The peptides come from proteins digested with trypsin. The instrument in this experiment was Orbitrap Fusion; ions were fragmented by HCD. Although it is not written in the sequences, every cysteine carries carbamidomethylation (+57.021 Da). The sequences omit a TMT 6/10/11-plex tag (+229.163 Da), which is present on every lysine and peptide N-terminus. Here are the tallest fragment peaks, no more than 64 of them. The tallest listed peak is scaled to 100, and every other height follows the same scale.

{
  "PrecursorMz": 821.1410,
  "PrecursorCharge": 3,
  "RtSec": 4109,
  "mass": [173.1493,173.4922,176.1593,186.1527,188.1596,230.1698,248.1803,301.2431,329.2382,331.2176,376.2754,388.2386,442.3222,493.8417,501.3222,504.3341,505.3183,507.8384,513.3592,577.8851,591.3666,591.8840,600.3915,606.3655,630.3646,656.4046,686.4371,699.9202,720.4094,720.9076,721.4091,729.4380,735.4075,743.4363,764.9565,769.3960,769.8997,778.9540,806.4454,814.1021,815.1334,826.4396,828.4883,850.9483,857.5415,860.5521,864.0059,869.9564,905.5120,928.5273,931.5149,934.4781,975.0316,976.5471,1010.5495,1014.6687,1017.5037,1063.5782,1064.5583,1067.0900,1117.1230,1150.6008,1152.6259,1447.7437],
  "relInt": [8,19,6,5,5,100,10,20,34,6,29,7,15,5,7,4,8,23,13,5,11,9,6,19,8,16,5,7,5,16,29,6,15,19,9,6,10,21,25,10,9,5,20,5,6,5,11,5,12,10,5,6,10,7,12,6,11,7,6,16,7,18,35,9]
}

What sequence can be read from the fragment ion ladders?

Neutral mass 2460.401 Da (precursor m/z 821.1410, 3+).

From a start of water plus a proton (19.018), the y ions read from the C-terminal end:
y1 376.2754: +357.2576 = K(+229.16)
y2 505.3183: +129.0429 = E
y3 606.3655: +101.0472 = T
y4 735.4075: +129.0420 = E
y5 806.4454: +71.0379 = A
y6 905.5120: +99.0666 = V
y7 976.5471: +71.0351 = A
y8 1063.5782: +87.0311 = S
y? 1447.7437: +384.1655 = a gap (residues unknown)
MH+ minus the last y ion: 1013.66 = a gap (residues unknown)

The b ions, taken from the N-terminus, build up from a proton (1.007):
b1 329.2382: +328.2309 = V with the terminal +229.16
b2 442.3222: +113.0840 = L/I
b3 513.3592: +71.0370 = A
b4 600.3915: +87.0323 = S
b6 1014.6687: +414.2772 = a gap that could be G + K(+229.16)

That gives VLAS[414.2772 Da][384.1655 Da]SAVAETEK; these steps do not settle the rest. Any L could be I.

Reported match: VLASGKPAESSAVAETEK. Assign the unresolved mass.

The gap of 414.2772 is GK[TMT6plex], calculated 414.279.
The gap of 384.1655 is PAES, calculated 384.164.
The whole peptide comes to 2460.404 Da, against 2460.401 measured.

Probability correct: 99%
Annotated peaks: {"whole tag": 230.1698, "a1": 301.2431, "b1": 329.2382, "y1": 376.2754, "b2": 442.3222, "y2": 505.3183, "b6++": 507.8384, "b3": 513.3592, "b8++": 591.8840, "b4": 600.3915, "y3": 606.3655, "b9++": 656.4046, "b10++": 699.9202, "y4": 735.4075, "b11++": 743.4363, "b12++": 778.9540, "y5": 806.4454, "precursor-H2O+++": 815.1334, "b13++": 828.4883, "b14++": 864.0059, "y6": 905.5120, "b15++": 928.5273, "y14++": 931.5149, "y15++": 975.0316, "y7": 976.5471, "y16++": 1010.5495, "b6": 1014.6687, "y8": 1063.5782, "y17++": 1067.0900, "y12": 1447.7437}